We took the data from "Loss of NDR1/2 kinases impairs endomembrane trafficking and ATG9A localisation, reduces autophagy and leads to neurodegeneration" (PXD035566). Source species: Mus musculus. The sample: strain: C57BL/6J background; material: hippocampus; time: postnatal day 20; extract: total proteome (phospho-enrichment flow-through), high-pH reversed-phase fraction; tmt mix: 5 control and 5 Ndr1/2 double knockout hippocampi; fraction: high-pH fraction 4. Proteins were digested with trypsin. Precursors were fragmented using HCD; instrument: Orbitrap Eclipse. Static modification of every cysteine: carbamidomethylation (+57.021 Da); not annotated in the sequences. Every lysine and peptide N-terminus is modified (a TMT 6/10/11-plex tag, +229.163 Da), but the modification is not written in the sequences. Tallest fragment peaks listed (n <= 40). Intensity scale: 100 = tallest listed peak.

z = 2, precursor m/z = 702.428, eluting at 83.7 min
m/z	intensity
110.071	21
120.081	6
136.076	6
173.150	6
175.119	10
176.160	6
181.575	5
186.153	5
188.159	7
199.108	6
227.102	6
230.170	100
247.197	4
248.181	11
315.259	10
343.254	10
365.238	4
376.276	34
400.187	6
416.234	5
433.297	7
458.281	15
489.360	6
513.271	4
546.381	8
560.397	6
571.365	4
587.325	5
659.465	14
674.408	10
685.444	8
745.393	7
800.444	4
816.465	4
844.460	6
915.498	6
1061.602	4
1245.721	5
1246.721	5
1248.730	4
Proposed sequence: LDETGVALK
Reliability: 99%
Share of listed intensity explained: 57%
Backbone bonds with an ion: 7 of 8
Protein's organism: Mus musculus
Measured neutral mass: 1402.841 Da
Stretches of unproven order: T4-G5
Identified fragments: 230.170: cleaved tag, 315.259: a1, 343.254: b1, 376.276: y1, 458.281: b2, 489.360: y2, 560.397: y3, 587.325: b3, 659.465: y4, 745.393: b5, 816.465: a6, 844.460: b6, 915.498: b7, 1061.602: y8